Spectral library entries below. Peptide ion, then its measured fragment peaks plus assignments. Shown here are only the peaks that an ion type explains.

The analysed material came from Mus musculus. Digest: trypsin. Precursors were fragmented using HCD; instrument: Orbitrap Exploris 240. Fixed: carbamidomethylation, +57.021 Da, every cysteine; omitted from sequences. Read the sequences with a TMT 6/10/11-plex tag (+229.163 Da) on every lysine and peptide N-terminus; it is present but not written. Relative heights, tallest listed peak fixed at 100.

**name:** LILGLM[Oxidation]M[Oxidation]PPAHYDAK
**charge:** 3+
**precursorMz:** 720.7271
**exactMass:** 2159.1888
m/z & intensidade % & atribuição \\
110.070 & 80 & Imm-H \\
230.166 & 65 & intact tag \\
266.146 & 13 & internal PPA \\
301.125 & 7 & internal HY \\
315.254 & 17 & a1 \\
343.249 & 39 & b1 \\
376.270 & 26 & y1 \\
403.202 & 8 & internal PPAH \\
428.337 & 11 & a2 \\
431.728 & 30 & y5++ \\
447.306 & 73 & y2 \\
456.331 & 45 & b2 \\
515.772 & 15 & y7++ \\
562.331 & 65 & y3 \\
564.297 & 74 & y8++ \\
569.413 & 37 & b3 \\
626.434 & 98 & b4 \\
681.289 & 8 & internal PPAHYD \\
711.521 & 21 & a5 \\
725.391 & 100 & y4 \\
739.515 & 92 & b5 \\
822.551 & 50 & b6-CH4SO \\
862.447 & 43 & y5 \\
886.548 & 26 & b6 \\
933.484 & 17 & y6 \\
969.584 & 25 & b7-CH4SO \\
1030.533 & 38 & y7 \\
1033.582 & 7 & b7 \\
1127.586 & 35 & y8 \\
//
Confidence in the match: confident

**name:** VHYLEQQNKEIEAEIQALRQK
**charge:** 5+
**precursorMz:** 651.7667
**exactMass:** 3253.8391
m/z & intensidade % & atribuição \\
110.070 & 16 & Imm-H \\
136.074 & 84 & Imm-Y \\
230.166 & 33 & intact tag \\
233.649 & 12 & b2++ \\
315.179 & 26 & b3++ \\
329.233 & 23 & b1 \\
371.721 & 12 & b4++ \\
376.270 & 9 & y1 \\
436.240 & 11 & b5++ \\
438.296 & 10 & a2 \\
466.290 & 100 & b2 \\
543.345 & 16 & y7++ \\
601.355 & 9 & a3 \\
607.864 & 10 & y8++ \\
629.351 & 40 & b3 \\
643.383 & 18 & y9++ \\
643.884 & 20 & y9++ isotope \\
707.902 & 23 & y10++ \\
708.404 & 24 & y10++ isotope \\
710.076 & 17 & y14+++ \\
710.410 & 32 & y14+++ isotope \\
742.434 & 13 & b4 \\
752.761 & 11 & y15+++ \\
753.096 & 18 & y15+++ isotope \\
764.443 & 8 & y11++ \\
764.945 & 15 & y11++ isotope \\
795.447 & 13 & y16+++ \\
838.460 & 12 & y17+++ \\
838.795 & 22 & y17+++ isotope \\
871.473 & 15 & b5 \\
//
Confidence in the match: confident